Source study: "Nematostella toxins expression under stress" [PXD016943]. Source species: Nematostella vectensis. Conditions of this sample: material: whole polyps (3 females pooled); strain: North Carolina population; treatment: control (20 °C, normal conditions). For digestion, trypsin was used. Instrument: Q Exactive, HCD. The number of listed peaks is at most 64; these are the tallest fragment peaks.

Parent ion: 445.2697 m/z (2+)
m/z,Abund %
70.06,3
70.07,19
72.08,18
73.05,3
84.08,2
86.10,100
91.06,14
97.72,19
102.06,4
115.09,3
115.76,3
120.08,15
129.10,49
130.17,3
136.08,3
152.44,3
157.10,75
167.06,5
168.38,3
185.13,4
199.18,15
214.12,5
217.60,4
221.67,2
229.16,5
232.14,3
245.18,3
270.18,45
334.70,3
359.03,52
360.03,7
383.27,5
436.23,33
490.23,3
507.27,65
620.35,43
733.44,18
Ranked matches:
- (+43.01)-ILIAGFGR (confidence 90%)
Elemental formula: C41H68N12O10; Explained intensity: 69%; Bonds covered: 5 of 7; Protein match: Kazal-like domain-containing protein (NEMVEDRAFT_v1g107508, A7S7B8); Position in protein: 241-248; Precursor neutral mass: 888.525 Da
Peak annotations:
  86.10 imm. L/I
  120.08 imm. F
  129.10 a1
  157.10 b1
  185.13 int. IA
  232.14 y2
  270.18 b2
  383.27 b3
  436.23 y4
  507.27 y5
  620.35 y6
  733.44 y7